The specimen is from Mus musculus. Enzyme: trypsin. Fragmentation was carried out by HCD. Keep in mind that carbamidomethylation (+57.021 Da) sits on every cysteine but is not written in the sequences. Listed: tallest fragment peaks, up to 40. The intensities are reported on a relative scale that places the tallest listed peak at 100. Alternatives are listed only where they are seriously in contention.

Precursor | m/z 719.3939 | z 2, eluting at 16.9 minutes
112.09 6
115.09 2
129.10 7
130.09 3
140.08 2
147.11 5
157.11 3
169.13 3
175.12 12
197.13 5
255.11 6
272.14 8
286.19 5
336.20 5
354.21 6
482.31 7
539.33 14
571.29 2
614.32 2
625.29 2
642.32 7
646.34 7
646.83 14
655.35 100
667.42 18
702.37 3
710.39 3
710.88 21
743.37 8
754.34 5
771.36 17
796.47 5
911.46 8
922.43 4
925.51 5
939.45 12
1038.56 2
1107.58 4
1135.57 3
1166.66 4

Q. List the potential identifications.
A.
1. RDLQEEPAPVRK | 99%

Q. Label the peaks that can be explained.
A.
* 112.09 = immonium R-NH3
* 129.10 = y1-H2O
* 130.09 = y1-NH3
* 147.11 = y1
* 169.13 = int PV-CO
* 197.13 = int PV
* 255.11 = b2-NH3
* 272.14 = b2
* 286.19 = y2-NH3
* 482.31 = y4-NH3
* 614.32 = a5
* 625.29 = b5-NH3
* 642.32 = b5
* 646.34 = b11++
* 667.42 = y6
* 710.39 = precursor-H2O++
* 710.88 = precursor-NH3++
* 743.37 = a6
* 754.34 = b6-NH3
* 771.36 = b6
* 796.47 = y7
* 911.46 = a8
* 922.43 = b8-NH3
* 925.51 = y8
* 939.45 = b8
* 1107.58 = a10
* 1135.57 = b10
* 1166.66 = y10

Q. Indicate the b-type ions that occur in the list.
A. b2, b5, b6, b8, b10 and b11.